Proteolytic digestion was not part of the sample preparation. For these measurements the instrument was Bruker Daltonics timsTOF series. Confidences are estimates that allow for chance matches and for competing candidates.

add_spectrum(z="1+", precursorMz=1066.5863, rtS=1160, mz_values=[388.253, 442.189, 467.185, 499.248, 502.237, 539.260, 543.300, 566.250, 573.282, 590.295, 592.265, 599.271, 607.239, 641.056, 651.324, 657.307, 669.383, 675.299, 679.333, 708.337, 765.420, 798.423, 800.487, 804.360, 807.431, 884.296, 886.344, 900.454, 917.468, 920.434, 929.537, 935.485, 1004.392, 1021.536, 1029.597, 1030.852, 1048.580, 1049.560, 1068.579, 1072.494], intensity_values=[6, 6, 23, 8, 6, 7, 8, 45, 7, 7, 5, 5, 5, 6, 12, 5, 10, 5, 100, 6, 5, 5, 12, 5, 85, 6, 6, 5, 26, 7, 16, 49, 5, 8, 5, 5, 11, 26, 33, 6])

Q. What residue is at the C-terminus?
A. It is leucine or isoleucine (L/I).

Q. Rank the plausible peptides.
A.
* HEAEVLKQL, firm, 99%

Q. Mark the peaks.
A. 388.25: y3; 800.49: y7; 929.54: y8; 467.19: b4; 566.25: b5; 679.33: b6; 807.43: b7; 935.49: b8; 917.47: b8-H2O; 1048.58: prec-H2O; 1049.56: prec-NH3

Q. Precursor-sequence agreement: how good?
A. Calculated m/z: 1066.5891; error: -2.7 ppm.